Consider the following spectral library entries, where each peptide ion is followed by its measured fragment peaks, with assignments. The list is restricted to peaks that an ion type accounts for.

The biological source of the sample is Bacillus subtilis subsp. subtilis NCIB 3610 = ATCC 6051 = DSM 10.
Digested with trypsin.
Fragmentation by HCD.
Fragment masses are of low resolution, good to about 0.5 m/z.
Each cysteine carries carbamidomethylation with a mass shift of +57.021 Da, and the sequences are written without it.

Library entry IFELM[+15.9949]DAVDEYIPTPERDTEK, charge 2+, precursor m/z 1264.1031
1072.42|100% = y9,390.20|48% = b3,261.21|30% = b2,874.29|23% = y7,
1185.57|17% = y10,377.12|16% = y3,503.17|13% = b4,765.32|12% = b6,
1054.45|11% = y9-H2O,935.39|10% = b8,648.24|10% = y5,836.28|9% = b7,
650.20|8% = b5,372.09|7% = b3-H2O,1050.26|7% = b9,936.27|7% = b8 iso1,
1051.35|5% = b9 iso1,837.31|5% = b7 iso1,1179.58|5% = b10
How sure: 99%